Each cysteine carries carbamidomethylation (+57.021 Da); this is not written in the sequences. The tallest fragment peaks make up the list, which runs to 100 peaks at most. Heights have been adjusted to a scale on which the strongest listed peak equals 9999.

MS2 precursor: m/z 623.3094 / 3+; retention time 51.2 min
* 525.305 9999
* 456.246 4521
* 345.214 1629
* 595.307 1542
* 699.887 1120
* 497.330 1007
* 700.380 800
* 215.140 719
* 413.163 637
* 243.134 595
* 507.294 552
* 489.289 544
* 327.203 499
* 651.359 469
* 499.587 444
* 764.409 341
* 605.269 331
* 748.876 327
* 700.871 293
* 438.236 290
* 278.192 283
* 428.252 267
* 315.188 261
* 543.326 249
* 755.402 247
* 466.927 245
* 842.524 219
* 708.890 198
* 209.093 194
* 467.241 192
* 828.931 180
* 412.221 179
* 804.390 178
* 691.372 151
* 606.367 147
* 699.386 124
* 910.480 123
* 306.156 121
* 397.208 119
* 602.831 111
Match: LEEPPELNR[Label:13C(6)]QS[Phospho]PNPR[Label:13C(6)] (secure)
Modifications: a heavy SILAC label on R9, phosphorylation on S11 and a heavy SILAC label on R15
Formula: C63[13C]12H123N24O29P
Theoretical neutral mass: 1866.9028 Da
Intensity explained: 17%
Bond coverage: 4 of 14
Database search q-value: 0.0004
Protein match: Interferon regulatory factor 2-binding protein 2 (IRF2BP2, Q7Z5L9)
Position in protein: 165-179
Measured neutral mass: 1866.906 Da
Fragment ions: 278.192 = y2; 489.289 = y4; 748.876 = y12^2; 499.587 = y12^3; 243.134 = b2; 602.831 = y10-H3PO4^2; 651.359 = y11-H3PO4^2; 699.887 = y12-H3PO4^2; 764.409 = y13-H3PO4^2; 804.390 = y13-H2O^2; 828.931 = y14-H3PO4^2; 215.140 = a2

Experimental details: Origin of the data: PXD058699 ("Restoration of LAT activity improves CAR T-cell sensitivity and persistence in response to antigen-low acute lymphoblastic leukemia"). The sample under study is from Homo sapiens. Recorded for this sample: strain: Jurkat (CD22BBz CAR clone) co-incubated with NALM6; material: cells; time: 15 min co-incubation; extract: phosphopeptides (TiO2 and Fe-NTA enrichment); fraction: high pH fraction 11. Proteins were proteolysed with trypsin. Note that the data were acquired on Q Exactive HF-X with HCD fragmentation.